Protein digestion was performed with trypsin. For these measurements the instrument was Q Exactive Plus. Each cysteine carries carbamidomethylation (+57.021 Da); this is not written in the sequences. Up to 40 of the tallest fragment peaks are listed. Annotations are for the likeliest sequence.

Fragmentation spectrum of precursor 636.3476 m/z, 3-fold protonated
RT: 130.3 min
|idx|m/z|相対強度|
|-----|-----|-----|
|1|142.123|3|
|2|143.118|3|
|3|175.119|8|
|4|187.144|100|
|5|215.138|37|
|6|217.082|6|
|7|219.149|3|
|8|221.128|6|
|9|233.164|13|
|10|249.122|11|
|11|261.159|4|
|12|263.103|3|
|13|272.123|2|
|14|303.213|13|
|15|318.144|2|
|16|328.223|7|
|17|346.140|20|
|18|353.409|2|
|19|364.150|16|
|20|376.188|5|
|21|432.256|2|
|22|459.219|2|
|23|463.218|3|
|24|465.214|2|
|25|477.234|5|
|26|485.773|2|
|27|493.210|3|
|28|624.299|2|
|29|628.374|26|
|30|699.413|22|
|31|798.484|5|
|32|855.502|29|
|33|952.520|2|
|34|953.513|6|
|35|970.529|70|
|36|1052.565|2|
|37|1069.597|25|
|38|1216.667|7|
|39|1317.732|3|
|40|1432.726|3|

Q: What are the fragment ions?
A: 175.119: y1 +R, 303.213: y2 +K, 432.256: y3 +E, 628.374: y5 +PV, 699.413: y6 +A, 798.484: y7 +V, 855.502: y8 +G, 970.529: y9 +N(+0.98), 485.773: y9(2+), 1069.597: y10 +V, 1216.667: y11 +F, 1432.726: y13 +DT, 215.138: b2 +TI, 328.223: b3 +L, 952.520: y9-18, 953.513: y9-17, 1052.565: y10-17, 187.144: a2, 217.082: DT internal, 221.128: TF-28 internal, 233.164: LF-28 internal, 249.122: TF internal, 261.159: LF internal, 263.103: FD internal, 272.123: VN(+0.98)G internal, 346.140: FDT-18 internal, 364.150: FDT internal, 376.188: LFD internal, 463.218: DTFV internal, 477.234: LFDT internal

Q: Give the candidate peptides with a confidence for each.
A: TILFDTFVN(+0.98)GVAPVEKR
Assignment confidence: firm
Next best: none found

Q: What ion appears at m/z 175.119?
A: Ion: y1. m/z: 175.119. Corresponds to the last residue (R), charge 1+.